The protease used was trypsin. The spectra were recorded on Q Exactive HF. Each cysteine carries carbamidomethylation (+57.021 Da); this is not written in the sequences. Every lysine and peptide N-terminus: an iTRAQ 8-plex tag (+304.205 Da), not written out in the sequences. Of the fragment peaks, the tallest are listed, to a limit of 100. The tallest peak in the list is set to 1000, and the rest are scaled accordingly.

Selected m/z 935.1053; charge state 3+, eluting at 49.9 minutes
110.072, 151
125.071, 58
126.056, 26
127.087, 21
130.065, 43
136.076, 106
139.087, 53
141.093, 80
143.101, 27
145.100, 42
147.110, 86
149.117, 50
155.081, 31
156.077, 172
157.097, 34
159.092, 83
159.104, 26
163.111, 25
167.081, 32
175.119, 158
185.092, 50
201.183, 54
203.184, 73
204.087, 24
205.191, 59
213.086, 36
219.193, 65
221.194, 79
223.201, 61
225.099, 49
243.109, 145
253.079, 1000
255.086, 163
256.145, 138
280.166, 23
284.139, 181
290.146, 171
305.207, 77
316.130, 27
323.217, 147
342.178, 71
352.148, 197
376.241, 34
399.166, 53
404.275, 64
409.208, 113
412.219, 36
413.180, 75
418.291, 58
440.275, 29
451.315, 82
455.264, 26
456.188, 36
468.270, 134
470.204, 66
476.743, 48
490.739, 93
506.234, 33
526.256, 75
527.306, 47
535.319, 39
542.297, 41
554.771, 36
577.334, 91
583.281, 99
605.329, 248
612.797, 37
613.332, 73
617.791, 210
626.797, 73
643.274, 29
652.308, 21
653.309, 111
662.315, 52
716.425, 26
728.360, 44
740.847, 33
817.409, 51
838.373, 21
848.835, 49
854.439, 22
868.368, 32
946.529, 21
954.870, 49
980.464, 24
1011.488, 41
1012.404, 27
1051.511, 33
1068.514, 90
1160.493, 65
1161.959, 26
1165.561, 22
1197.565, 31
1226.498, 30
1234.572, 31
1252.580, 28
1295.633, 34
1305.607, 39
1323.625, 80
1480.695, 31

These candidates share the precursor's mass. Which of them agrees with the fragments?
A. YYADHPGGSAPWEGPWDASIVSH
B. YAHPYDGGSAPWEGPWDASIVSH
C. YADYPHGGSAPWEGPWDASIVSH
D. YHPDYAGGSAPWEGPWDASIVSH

(D)

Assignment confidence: secure, 99%
Fragment matches:
m/z 110.07: immonium H
m/z 136.08: immonium Y
m/z 156.08: y1+
m/z 159.09: immonium W
m/z 225.10: y2-H2O+
m/z 243.11: y2+
m/z 342.18: y3+
m/z 399.17: int. PWD
m/z 409.21: b4++
m/z 413.18: int. PWE
m/z 440.28: a1+
m/z 455.26: y4+
m/z 456.19: int. GPWD
m/z 468.27: b1+
m/z 470.20: int. PWEG
m/z 490.74: b5++
m/z 526.26: b6++
m/z 542.30: y5+
m/z 554.77: b7++
m/z 577.33: a2+
m/z 583.28: b8++
m/z 605.33: b2+
m/z 613.33: y6+
m/z 617.79: b9-H2O++
m/z 626.80: b9++
m/z 653.31: b10-H2O++
m/z 662.32: b10++
m/z 728.36: y7+
m/z 740.85: y13++
m/z 817.41: b4+
m/z 980.46: b5+
m/z 1011.49: y9+
m/z 1051.51: b6+
m/z 1068.51: y10+
m/z 1165.56: b8+
m/z 1197.57: y11+
m/z 1234.57: b9-H2O+
m/z 1252.58: b9+
m/z 1295.63: a10+
m/z 1305.61: b10-H2O+
m/z 1323.63: b10+
m/z 1480.70: y13+